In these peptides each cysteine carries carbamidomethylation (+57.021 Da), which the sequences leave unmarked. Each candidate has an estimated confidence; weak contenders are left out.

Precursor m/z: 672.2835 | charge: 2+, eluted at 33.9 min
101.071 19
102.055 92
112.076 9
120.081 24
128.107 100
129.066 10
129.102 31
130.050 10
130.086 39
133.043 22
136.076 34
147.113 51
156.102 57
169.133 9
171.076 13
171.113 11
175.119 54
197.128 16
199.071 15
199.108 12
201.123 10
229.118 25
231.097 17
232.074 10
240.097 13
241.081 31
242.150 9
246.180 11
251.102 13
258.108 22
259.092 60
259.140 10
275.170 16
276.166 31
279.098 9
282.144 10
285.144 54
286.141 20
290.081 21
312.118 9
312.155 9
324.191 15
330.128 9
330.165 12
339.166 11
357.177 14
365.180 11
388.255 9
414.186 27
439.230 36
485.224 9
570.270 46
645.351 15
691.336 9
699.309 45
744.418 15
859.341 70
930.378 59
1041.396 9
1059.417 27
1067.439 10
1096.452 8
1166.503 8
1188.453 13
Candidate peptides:
#1 [+42.0106]-IEEACEMYTR (99%)
Elemental formula: C55H86N14O21S2
Annotated peaks: {"Imm-E": 102.055, "a1": 128.107, "Imm-C(cam)": 133.043, "Imm-Y": 136.076, "b1": 156.102, "y1": 175.119, "int EE-CO": 231.097, "int AC": 232.074, "int EE-H2O": 241.081, "int EE": 259.092, "y2-NH3": 259.140, "y2": 276.166, "b2": 285.144, "int CE": 290.081, "int EEA-H2O": 312.118, "int EEA": 330.128, "b3": 414.186, "y3": 439.230, "b4": 485.224, "y4": 570.270, "y5": 699.309, "y6": 859.341, "y7": 930.378, "y8": 1059.417, "y9": 1188.453}

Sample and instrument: The material is from Homo sapiens. Experimental condition: run type: fraction series; material: post-mortem brain tissue; clinical group: dementia; fraction: ERLIC fraction 11. Proteolysis was carried out with trypsin. MS2 fragmentation method: HCD.